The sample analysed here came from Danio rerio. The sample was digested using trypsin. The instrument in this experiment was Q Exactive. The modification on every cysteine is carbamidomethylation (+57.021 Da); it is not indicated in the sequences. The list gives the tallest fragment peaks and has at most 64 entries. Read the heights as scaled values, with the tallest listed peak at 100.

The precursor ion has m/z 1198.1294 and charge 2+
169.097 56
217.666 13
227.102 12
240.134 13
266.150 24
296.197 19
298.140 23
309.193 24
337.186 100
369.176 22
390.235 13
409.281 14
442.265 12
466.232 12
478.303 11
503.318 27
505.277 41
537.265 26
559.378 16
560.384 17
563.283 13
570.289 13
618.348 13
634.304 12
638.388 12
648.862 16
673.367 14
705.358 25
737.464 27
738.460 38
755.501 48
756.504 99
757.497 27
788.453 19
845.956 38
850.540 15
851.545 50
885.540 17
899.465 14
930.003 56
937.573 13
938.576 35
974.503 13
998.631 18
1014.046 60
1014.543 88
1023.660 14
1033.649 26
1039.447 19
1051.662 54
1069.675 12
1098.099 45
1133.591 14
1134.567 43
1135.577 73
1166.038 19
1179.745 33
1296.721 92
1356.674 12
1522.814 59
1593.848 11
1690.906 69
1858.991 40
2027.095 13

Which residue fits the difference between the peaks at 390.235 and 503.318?
The separation is 113.083, consistent with leucine or isoleucine (L/I) at residue mass 113.084.

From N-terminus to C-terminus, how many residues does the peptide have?
A total of 25 residues.

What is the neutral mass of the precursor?
2394.244 Da [(m/z − 1.00728) × 2].

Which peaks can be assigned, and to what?
390.235 y4
503.318 y5
618.348 y6
788.453 y8
1296.721 y13
648.862 y13++
1522.814 y15
1593.848 y16
1690.906 y17
845.956 y17++
1858.991 y19
930.003 y19++
2027.095 y21
1014.046 y21++
1098.099 y23++
298.140 b3
369.176 b4
466.232 b5
537.265 b6
705.358 b8
240.134 internal APA
266.150 internal PAP
337.186 internal PAPA
505.277 internal PAPAPA
563.283 internal PAPAPE
1014.543 y21++ isotope

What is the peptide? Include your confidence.
AEPAPAPAPAPEPPKADAVDLSGVK, near certain, 99%